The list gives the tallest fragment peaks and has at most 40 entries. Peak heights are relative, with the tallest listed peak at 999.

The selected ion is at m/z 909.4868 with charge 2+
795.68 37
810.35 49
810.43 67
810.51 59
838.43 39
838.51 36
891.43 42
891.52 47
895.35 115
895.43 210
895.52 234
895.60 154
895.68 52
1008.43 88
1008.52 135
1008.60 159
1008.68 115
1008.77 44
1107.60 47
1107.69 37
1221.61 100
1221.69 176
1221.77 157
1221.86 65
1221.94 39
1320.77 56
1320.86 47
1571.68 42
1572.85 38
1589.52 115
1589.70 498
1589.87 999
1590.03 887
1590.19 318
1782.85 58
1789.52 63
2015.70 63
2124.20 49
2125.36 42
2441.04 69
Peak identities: 1589.87 -> y14 | 895.52 -> y7 | 1221.69 -> y10 | 1008.60 -> y8 | 810.43 -> b8 | 1320.77 -> y11 | 1107.60 -> y9 | 838.43 -> y6 | 795.68 -> y14++
Candidates:
- VEPTAVNVLGYE(cam)QITK 35%
Measured neutral mass: 1816.959 Da

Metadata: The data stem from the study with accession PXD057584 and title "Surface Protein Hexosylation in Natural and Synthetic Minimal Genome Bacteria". Organisms in this study: Mycoplasmoides genitalium G37 and Mycoplasma mycoides subsp. capri str. GM12. Sample details: strain: JCVI-Syn3A; material: membrane-enriched cell fraction; genotype: synthetic minimal genome; medium: SP4 medium with 3 mg/mL maltose; time: stationary phase; extract: trypsin/Lys-C digest, C18 cleanup. Protein cleavage by trypsin. Acquired on LTQ Orbitrap Velos Pro. Low-resolution MS/MS; allow 0.5 m/z on fragment masses.